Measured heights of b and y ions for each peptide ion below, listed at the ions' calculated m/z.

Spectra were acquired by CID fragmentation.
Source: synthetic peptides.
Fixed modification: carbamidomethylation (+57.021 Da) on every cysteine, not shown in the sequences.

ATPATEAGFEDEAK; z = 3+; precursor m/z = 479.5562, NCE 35
173.092	59	b2
218.150	18	y2
296.135	12	y5^2
341.182	29	b4
347.193	12	y3
369.669	82	y6^2
398.180	65	y7^2
433.698	41	y8^2
442.230	12	b5
462.219	88	y4
498.219	24	y9^2
571.272	29	b6
591.262	100	y5
632.788	76	y12^2
738.330	35	y6
795.352	18	y7

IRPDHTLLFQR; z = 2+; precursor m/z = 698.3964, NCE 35
270.192	11	b2
417.235	1	b7^2
450.246	3	y3
457.764	2	y7^2
473.777	1	b8^2
482.272	86	b4
547.311	1	b9^2
563.330	7	y4
611.341	3	b10^2
619.331	4	b5
641.854	2	y10^2
676.414	17	y5
777.462	4	y6
833.463	3	b7
914.521	100	y7
946.547	5	b8
1093.615	5	b9
1126.600	37	y9
1221.674	6	b10

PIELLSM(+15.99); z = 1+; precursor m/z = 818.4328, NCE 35
253.085	6	y2
340.187	40	b3
366.169	10	y3
453.271	98	b4
479.253	16	y4
566.355	100	b5
608.296	13	y5
653.387	67	b6
721.380	1	y6

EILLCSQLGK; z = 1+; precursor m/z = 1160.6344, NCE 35
356.218	11	b3
445.277	15	y4
469.302	16	b4
532.309	68	y5
629.333	18	b5
692.340	94	y6
716.365	12	b6
805.424	100	y7
844.423	77	b7
918.508	99	y8
957.507	58	b8
1014.529	16	b9
1031.592	23	y9

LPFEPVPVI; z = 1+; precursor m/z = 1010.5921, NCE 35
328.223	8	y3
427.292	1	y4
487.255	13	b4
524.344	13	y5
584.308	4	b5
653.387	3	y6
683.376	100	b6
780.429	2	b7
800.455	1	y7
879.497	37	b8
897.508	5	y8

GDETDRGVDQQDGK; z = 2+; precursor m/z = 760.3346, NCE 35
302.098	2	b3
319.161	7	y3
447.220	3	y4
501.752	24	y9^2
518.173	2	b5
559.265	8	y10^2
575.278	32	y5
601.258	2	b11^2
609.789	13	y11^2
658.771	3	b12^2
674.274	94	b6
690.305	14	y6
731.295	3	b7
789.374	1	y7
830.364	18	b8
846.395	9	y8
945.391	100	b9
1002.496	12	y9
1073.449	13	b10
1117.523	2	y10
1201.508	16	b11
1316.535	50	b12
1373.556	7	b13